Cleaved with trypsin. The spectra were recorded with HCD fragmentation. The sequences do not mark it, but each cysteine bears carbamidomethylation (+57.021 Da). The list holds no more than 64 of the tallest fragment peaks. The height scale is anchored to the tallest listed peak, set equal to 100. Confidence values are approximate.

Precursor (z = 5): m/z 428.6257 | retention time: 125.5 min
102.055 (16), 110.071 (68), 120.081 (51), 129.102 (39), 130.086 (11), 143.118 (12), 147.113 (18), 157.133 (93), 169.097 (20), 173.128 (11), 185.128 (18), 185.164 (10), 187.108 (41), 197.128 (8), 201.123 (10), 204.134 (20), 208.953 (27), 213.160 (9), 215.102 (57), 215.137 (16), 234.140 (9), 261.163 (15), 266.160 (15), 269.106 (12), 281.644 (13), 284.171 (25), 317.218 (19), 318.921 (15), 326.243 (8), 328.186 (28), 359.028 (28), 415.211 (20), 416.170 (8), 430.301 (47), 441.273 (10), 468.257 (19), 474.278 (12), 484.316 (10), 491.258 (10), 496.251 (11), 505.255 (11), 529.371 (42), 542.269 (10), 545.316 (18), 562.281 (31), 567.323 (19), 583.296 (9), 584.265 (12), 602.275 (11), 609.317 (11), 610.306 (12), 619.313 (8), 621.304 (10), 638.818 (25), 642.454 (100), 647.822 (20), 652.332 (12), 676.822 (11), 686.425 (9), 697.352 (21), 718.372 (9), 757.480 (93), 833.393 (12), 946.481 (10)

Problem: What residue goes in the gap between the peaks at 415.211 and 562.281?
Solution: They sit 147.070 apart, and that matches phenylalanine (F) (residue mass 147.068).

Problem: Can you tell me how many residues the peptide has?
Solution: 19 residues in total.

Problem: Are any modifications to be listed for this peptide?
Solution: Negative.

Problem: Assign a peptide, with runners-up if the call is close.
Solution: AIEIRSVETGHLDGVFMHK, 0.99

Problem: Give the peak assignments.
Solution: 147.113: y1, 284.171: y2, 415.211: y3, 562.281: y4, 281.644: y4++, 718.372: y6, 833.393: y7, 946.481: y8, 542.269: y9++, 621.304: y11++, 609.317: y16+++, 652.332: y17+++, 185.128: b2, 619.313: b17+++, 129.102: y1-H2O, 130.086: y1-NH3, 266.160: y2-H2O, 676.822: y12-H2O++, 157.133: a2, 102.055: imm. E, 110.071: imm. H, 120.081: imm. F

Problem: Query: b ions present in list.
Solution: b2 and b17.

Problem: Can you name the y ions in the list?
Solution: y1, y2, y3, y4, y6, y7, y8, y9, y11, y16 and y17.

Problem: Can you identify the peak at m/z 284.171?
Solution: m/z 284.171 represents y2, namely the last 2 residues (HK), charge 1+.

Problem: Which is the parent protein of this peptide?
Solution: TRAF2 and NCK-interacting protein kinase (TNIK, Q9UKE5), residues 1301 to 1319 (other genes whose proteins hold it: 2).